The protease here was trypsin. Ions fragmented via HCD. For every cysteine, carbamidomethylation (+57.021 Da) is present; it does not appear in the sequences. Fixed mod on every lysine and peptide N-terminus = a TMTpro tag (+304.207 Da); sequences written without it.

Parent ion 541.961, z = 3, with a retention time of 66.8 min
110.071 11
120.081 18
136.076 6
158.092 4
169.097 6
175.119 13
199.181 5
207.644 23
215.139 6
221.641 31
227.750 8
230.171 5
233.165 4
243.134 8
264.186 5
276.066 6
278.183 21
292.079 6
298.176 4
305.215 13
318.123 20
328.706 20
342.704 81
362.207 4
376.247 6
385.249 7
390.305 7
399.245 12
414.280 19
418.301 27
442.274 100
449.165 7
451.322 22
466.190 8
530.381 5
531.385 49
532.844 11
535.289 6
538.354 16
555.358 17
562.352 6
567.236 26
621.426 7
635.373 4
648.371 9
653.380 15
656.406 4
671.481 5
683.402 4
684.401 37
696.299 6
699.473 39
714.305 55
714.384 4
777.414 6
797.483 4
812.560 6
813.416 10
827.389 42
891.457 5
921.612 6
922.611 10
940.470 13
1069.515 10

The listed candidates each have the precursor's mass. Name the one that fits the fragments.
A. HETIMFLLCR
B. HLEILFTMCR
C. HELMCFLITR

Choose B, HLEILFTMCR.

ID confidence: 99%
Peak labels:
mz,ion
110.071,imm H
120.081,imm F
158.092,y1-NH3
175.119,y1
215.139,internal LE-CO
221.641,b1^2+
243.134,internal LE
278.183,b2^2+
292.079,internal MC
305.215,whole tag
318.123,y2-NH3
342.704,b3^2+
362.207,internal LFT
399.245,b4^2+
414.280,a1
442.274,b1
449.165,y3-NH3
466.190,y3
555.358,b2
567.236,y4
656.406,a3
684.401,b3
696.299,y5-H2O
714.305,y5
797.483,b4
827.389,y6
940.470,y7
1069.515,y8